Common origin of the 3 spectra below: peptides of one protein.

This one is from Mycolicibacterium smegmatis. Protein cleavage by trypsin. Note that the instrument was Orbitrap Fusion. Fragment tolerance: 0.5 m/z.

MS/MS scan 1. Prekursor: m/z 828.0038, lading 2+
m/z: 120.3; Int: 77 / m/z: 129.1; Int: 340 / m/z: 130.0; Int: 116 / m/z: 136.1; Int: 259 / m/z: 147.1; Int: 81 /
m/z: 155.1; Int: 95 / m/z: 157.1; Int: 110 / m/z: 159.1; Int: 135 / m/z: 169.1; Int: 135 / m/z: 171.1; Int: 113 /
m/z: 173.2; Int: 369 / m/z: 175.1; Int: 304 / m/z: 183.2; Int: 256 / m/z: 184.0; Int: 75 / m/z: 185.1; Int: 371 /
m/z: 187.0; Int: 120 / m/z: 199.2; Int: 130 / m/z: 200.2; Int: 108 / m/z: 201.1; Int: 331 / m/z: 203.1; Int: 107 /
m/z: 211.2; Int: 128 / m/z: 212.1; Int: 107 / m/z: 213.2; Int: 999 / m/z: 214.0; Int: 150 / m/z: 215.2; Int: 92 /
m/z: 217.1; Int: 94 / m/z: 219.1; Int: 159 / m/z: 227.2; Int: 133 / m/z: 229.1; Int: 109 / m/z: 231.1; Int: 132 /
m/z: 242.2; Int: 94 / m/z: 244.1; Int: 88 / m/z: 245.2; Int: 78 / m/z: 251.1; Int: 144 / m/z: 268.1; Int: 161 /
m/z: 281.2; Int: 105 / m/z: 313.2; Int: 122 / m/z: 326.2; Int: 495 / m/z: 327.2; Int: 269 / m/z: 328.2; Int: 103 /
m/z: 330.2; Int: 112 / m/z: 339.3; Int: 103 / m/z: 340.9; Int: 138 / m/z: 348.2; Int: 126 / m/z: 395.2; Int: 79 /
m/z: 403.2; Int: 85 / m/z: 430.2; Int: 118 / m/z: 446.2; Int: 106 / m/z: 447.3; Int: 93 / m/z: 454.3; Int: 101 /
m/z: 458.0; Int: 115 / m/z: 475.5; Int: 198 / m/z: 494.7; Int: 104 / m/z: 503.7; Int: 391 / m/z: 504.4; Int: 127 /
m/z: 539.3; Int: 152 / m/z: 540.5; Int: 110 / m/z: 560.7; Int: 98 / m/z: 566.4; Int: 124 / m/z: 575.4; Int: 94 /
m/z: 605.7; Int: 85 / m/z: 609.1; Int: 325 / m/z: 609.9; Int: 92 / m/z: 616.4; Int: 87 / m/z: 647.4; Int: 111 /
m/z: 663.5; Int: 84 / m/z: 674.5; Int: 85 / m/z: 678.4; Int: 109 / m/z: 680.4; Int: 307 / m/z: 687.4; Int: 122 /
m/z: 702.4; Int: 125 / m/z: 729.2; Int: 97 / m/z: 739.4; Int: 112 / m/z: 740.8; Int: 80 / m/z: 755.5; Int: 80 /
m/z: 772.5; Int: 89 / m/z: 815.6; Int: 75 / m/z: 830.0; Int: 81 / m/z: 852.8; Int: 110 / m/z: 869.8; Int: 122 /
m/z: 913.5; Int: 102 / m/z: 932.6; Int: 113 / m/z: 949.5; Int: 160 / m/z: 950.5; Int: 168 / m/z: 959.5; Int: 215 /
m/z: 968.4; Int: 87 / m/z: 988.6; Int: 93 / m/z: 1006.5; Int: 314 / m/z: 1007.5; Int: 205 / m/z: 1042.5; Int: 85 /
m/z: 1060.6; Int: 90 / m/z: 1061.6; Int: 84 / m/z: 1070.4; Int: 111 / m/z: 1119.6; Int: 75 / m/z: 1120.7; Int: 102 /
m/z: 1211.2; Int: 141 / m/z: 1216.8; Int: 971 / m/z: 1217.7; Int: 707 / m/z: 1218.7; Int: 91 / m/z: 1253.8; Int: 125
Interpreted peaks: 213.2 = b2, 1216.8 = y11, 1217.7 = y11 isotope, 326.2 = b3, 503.7 = y9^2, 185.1 = a2, 609.1 = y11^2, 1006.5 = y9, 175.1 = y1, 1007.5 = y9 isotope, 475.5 = y8^2, 949.5 = y8, 539.3 = y4, 1253.8 = b12, 739.4 = y6, 157.1 = y1-18, 1119.6 = y10
Likeliest peptide: VLLLPLGPLAEHNIR (near certain, 99%)

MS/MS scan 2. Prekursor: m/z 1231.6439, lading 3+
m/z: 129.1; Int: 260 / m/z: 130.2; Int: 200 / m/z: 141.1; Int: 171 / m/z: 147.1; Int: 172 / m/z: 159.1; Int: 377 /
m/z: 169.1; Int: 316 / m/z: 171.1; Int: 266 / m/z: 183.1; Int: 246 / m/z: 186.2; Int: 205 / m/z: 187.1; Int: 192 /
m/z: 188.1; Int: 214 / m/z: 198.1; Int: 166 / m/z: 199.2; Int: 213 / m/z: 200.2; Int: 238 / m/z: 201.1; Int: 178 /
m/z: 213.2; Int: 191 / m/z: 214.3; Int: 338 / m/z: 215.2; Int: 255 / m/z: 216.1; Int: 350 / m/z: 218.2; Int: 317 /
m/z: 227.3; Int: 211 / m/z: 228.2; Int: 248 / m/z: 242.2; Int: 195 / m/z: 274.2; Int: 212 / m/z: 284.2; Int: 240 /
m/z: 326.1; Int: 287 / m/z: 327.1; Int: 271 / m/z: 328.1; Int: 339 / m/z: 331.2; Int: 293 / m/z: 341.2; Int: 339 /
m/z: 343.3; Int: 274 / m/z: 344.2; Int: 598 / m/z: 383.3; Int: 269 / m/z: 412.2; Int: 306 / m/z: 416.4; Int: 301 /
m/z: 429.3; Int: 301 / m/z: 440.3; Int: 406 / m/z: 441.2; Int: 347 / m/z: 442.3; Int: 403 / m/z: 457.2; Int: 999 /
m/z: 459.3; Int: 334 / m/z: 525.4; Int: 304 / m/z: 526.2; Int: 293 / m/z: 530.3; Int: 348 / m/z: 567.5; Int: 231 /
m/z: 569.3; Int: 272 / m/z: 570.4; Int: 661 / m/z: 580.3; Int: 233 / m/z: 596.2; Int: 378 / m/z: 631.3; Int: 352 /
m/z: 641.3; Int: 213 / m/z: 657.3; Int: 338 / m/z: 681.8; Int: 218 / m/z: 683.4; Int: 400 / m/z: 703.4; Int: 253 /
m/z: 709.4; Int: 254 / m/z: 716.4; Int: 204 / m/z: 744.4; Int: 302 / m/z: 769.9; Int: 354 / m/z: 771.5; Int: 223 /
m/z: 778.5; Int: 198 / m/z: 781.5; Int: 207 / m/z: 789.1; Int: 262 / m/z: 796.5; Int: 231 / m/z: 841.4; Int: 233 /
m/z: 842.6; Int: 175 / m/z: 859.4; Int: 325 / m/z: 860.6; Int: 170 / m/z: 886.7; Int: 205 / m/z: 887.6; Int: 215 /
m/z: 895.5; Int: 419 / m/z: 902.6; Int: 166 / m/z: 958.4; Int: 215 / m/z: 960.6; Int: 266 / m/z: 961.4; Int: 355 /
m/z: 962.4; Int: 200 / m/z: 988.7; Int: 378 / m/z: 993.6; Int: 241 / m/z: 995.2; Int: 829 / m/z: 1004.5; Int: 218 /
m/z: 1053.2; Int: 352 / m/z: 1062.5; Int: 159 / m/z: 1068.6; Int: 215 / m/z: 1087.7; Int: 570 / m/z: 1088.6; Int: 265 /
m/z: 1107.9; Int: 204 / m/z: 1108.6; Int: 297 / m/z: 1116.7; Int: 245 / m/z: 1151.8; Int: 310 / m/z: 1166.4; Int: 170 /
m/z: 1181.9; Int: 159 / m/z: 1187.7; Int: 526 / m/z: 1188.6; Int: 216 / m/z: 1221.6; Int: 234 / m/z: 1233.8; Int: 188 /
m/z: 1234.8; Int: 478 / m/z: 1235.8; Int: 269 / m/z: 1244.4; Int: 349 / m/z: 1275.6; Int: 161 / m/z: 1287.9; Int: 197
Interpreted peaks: 457.2 = b4, 570.4 = b5, 344.2 = b3, 1087.7 = y10, 1234.8 = y11, 895.5 = y17^2, 683.4 = b6, 988.7 = y9, 159.1 = imm W, 631.3 = y6, 216.1 = b2, 530.3 = y5, 459.3 = y4, 859.4 = y8, 218.2 = y2, 1151.8 = y22^2, 744.4 = y7, 331.2 = y3, 326.1 = b3-18, 1235.8 = y11 isotope, 1088.6 = y10 isotope, 789.1 = b14^2, 129.1 = y1-18, 200.2 = y2-18, 841.4 = y8-18, 796.5 = b7, 1004.5 = y28^3, 188.1 = a2, 778.5 = b7-18, 147.1 = y1, 860.6 = y8 isotope, 198.1 = b2-18
Likeliest peptide: NTQLLLLEESHIGQVLDPAGGSWFVEDLTAQLAK (near certain, 99%)

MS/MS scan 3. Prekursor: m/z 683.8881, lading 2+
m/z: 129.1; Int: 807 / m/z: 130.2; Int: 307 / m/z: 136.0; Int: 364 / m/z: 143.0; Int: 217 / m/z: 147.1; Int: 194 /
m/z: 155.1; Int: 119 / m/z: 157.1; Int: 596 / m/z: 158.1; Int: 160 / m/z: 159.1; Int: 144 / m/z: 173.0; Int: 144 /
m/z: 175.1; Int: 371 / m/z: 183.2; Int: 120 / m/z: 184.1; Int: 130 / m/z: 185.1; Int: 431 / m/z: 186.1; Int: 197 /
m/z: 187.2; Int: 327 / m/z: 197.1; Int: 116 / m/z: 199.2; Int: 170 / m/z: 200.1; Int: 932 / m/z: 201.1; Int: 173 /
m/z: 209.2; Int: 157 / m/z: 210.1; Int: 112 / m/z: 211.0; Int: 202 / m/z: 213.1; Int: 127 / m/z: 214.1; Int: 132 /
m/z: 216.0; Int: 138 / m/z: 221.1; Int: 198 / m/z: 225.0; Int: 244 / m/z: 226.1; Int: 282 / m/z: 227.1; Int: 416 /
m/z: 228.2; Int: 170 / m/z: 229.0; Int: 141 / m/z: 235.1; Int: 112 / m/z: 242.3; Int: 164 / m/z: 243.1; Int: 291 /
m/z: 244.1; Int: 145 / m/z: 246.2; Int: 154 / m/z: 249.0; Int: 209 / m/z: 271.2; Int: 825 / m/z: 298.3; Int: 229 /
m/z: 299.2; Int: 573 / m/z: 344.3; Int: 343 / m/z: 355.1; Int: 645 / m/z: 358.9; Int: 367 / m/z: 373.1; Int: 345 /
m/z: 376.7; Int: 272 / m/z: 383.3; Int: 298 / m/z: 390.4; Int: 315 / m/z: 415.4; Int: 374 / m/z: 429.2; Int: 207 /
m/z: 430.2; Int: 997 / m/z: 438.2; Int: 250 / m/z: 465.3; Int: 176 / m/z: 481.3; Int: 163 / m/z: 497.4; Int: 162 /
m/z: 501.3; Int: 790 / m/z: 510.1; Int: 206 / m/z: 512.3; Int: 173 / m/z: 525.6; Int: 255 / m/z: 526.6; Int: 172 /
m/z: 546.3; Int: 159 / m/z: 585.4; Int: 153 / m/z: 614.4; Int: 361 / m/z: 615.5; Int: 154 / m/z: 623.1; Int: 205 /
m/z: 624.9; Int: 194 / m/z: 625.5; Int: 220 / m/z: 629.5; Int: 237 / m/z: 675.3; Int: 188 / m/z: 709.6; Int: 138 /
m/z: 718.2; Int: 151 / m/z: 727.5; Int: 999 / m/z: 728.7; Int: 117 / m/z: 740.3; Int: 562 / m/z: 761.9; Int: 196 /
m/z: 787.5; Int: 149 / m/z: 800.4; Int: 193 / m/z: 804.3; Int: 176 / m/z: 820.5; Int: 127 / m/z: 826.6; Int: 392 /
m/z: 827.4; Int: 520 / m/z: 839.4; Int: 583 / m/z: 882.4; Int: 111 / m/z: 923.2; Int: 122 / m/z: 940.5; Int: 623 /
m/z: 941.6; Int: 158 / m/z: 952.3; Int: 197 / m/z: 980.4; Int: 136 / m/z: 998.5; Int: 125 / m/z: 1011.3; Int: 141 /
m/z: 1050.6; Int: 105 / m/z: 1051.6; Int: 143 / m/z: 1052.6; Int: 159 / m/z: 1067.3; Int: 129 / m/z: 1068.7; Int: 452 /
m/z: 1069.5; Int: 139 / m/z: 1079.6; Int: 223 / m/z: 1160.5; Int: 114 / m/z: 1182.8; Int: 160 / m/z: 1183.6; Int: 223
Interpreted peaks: 727.5 = y7, 430.2 = y4, 200.1 = b3, 271.2 = a4, 129.1 = y1-18, 501.3 = y5, 940.5 = y9, 299.2 = b4, 1068.7 = y10, 826.6 = y8, 614.4 = y6, 373.1 = y3, 143.0 = b2, 147.1 = y1, 941.6 = y9 isotope, 615.5 = y6 isotope, 1051.6 = y10-17, 728.7 = y7 isotope, 1050.6 = y10-18
Likeliest peptide: AAGVQNVLLAGPEK (near certain, 98%)

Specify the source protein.
Methylmalonyl-CoA mutase small subunit (mutA, A0QX35).

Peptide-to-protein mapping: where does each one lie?
NTQLLLLEESHIGQVLDPAGGSWFVEDLTAQLAK (375-408), VLLLPLGPLAEHNIR (503-517), AAGVQNVLLAGPEK (578-591).

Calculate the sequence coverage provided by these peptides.
Sequence coverage is 10% (63 of 623 residues).